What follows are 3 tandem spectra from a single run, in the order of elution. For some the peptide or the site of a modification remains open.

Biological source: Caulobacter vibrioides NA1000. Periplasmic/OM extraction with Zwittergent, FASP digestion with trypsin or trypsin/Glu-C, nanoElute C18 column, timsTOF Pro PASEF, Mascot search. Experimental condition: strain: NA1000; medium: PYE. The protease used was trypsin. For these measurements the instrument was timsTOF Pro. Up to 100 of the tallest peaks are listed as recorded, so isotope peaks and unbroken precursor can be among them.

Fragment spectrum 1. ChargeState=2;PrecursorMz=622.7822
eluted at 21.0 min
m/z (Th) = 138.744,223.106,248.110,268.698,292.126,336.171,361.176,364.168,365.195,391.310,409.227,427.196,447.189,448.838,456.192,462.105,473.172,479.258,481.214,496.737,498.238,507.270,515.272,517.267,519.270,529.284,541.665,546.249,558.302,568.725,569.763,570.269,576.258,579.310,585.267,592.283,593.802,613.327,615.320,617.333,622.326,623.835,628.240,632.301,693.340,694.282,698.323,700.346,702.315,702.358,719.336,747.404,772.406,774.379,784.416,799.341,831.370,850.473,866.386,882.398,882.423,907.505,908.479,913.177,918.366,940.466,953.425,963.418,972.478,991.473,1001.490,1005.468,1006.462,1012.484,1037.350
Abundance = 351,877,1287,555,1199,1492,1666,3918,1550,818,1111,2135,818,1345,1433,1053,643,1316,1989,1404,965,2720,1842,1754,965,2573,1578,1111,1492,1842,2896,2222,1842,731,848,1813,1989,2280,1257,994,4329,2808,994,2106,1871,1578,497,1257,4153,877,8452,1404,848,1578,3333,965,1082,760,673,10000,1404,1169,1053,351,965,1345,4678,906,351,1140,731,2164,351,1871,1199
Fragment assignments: no ion series assigned
Rank 1: none found

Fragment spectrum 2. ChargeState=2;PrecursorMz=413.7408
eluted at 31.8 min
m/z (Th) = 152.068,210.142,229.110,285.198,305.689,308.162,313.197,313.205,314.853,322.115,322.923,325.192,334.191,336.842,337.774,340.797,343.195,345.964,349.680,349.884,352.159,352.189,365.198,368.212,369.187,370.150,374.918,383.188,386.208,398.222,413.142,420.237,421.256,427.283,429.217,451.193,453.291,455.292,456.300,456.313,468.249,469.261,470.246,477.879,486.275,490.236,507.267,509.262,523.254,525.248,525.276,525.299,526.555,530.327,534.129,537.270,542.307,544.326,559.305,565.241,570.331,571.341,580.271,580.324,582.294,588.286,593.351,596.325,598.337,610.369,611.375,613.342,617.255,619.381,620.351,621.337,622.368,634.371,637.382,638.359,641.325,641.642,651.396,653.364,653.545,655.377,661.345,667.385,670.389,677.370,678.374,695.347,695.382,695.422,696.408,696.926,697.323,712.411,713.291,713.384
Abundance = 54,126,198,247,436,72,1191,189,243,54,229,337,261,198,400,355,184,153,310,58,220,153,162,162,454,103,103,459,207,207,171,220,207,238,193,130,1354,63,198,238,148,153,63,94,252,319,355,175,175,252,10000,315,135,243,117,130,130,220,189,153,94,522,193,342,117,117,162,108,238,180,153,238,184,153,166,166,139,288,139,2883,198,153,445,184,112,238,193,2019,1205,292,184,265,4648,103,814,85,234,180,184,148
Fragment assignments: no ion series assigned
Rank 1: no reliable match

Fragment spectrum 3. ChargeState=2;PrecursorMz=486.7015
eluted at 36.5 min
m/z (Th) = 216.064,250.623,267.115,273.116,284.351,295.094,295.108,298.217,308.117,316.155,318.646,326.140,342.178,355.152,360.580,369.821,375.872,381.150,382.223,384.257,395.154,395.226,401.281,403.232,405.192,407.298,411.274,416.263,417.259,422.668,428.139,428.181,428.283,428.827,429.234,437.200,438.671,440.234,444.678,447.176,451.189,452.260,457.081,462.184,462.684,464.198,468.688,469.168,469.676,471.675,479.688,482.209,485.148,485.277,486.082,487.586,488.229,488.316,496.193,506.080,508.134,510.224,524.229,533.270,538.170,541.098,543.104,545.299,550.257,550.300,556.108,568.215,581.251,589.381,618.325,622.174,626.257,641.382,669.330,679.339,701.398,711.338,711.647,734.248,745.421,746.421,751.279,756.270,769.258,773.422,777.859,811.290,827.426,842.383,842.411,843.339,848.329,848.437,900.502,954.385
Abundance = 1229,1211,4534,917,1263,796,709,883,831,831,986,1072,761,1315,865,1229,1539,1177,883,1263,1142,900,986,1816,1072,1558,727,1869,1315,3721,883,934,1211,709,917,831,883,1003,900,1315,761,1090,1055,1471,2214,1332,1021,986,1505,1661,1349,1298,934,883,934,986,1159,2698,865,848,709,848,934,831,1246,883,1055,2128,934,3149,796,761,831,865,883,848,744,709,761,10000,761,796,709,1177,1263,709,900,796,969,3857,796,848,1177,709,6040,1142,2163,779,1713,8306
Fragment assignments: no ion series assigned
Rank 1: no peptide assigned